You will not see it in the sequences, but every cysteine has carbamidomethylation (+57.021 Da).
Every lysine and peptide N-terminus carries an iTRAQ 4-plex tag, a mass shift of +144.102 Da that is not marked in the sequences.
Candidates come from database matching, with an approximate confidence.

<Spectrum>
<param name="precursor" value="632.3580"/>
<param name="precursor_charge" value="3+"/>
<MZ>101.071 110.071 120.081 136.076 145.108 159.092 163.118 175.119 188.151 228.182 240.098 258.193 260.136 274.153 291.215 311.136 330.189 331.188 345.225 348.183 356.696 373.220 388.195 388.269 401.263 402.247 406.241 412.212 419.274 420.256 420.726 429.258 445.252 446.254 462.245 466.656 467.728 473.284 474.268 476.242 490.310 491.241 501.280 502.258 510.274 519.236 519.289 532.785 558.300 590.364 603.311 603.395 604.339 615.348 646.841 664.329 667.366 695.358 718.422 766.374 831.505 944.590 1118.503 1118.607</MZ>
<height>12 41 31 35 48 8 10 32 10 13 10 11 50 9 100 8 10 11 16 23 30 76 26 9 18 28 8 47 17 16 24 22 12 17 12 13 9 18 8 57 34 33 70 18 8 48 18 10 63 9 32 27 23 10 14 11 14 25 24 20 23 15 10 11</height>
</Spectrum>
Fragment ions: y1 at 291.215, y2 at 419.274, y3 at 490.310, y4 at 603.395, y5 at 718.422, y6 at 831.505, y7 at 944.590, b3 at 330.189, b4 at 429.258, b5 at 558.300, b6 at 695.358, b6++ at 348.183, b7++ at 412.212, b8++ at 476.242, b9++ at 532.785, b11++ at 646.841, y2-H2O at 401.263, y2-NH3 at 402.247, y3-NH3 at 473.284, b8-NH3++ at 467.728, a1 at 188.151, a6 at 667.366, Q immonium at 101.071, H immonium at 110.071, tag ion at 145.108
Likeliest peptide: AGGVEHQQLLDLAQK (0.99)
PTMs: only the fixed ones
Share of listed intensity explained: 46%
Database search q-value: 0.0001
Organism: Mus musculus
Cleavage: one end was not made by the enzyme
Order not shown by the fragments: A1-G3

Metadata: Source species: Mus musculus. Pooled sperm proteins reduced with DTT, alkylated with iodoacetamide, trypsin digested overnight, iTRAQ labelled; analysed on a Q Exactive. The sample: material: sperm; itraq mix: Cmtm4 knockout and wild type. Proteolysis: trypsin. Instrument for these spectra: Q Exactive.